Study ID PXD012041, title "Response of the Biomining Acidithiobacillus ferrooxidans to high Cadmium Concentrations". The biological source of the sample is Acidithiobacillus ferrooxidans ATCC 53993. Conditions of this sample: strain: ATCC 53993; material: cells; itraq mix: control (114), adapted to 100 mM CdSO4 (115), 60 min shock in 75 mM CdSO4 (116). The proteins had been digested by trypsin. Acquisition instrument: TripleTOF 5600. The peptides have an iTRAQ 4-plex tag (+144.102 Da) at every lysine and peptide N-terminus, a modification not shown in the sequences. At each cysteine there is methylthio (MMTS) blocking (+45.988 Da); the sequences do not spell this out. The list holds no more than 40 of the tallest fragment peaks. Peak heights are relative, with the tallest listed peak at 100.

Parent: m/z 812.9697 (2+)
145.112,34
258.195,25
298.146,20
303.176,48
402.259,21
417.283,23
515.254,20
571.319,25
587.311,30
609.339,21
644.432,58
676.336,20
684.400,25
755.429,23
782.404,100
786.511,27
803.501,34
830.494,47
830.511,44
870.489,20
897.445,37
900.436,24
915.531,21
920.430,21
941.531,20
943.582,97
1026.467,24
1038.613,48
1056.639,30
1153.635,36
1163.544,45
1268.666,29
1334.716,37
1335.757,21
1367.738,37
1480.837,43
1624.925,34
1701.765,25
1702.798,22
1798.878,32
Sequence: LVDDGLLALPEAVR - 0.99
Formula: C70[13C]3H125N18[15N]O22
Calculated monoisotopic mass: 1623.9318 Da
Intensity explained: 26%
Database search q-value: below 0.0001
Protein: Alpha-D-ribose 1-methylphosphonate 5-triphosphate diphosphatase (DN052_14435, A0A2W1K0Z8)
Position in protein: 316-329
Interpreted peaks: 1038.613: y10; 1367.738: y13; 1153.635: y11; 1624.925: p; 587.311: b4; 1268.666: y12; 684.400: y6; 571.319: y5; 258.195: b1; 755.429: y7; 941.531: b8; 870.489: b7
Probably mixed in: KVQWLIYDLPPAAEGIHEDGPLPDGAR [z=4] - 303.176: y3; 515.254: y5; 782.404: y8; 943.582: b5; 1026.467: y10